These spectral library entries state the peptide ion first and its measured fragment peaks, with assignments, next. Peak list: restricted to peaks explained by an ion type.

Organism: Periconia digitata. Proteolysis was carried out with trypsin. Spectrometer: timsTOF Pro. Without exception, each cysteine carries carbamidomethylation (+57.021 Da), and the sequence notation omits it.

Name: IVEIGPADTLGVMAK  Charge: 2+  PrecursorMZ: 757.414
1513.809 (0.73) "parent";
1400.732 (0.13) "y14";
1301.675 (0.37) "y13";
1283.656 (0.01) "y13-H2O";
1172.629 (0.41) "y12";
1165.647 (0.03) "b12";
1066.570 (0.01) "b11";
1059.544 (1.00) "y11";
1041.530 (0.01) "y11-H2O";
1009.532 (0.01) "b10";
1002.524 (0.75) "y10";
905.467 (0.03) "y9";
834.435 (0.07) "y8";
719.404 (0.07) "y7";
691.864 (0.01) "y14-H2O^2";
680.402 (0.01) "b7";
618.359 (0.03) "y6";
530.271 (0.07) "y11^2";
512.302 (0.11) "b5";
505.276 (0.05) "y5";
455.281 (0.10) "b4";
448.257 (0.01) "y4";
399.221 (0.04) "internal-VEIG";
349.188 (0.05) "y3";
342.198 (0.28) "b3";
229.116 (0.02) "internal-VE"
ID confidence: 0.99

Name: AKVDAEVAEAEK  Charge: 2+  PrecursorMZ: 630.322
1259.636 (1.00) "parent";
1188.599 (0.05) "y11";
1113.535 (0.01) "b11";
1060.511 (0.20) "y10";
961.442 (0.15) "y9";
846.414 (0.06) "y8";
775.380 (0.04) "y7";
713.379 (0.02) "b7";
646.338 (0.04) "y6";
614.312 (0.02) "b6";
547.265 (0.02) "y5";
414.233 (0.01) "b4";
299.204 (0.02) "b3"
ID confidence: 0.99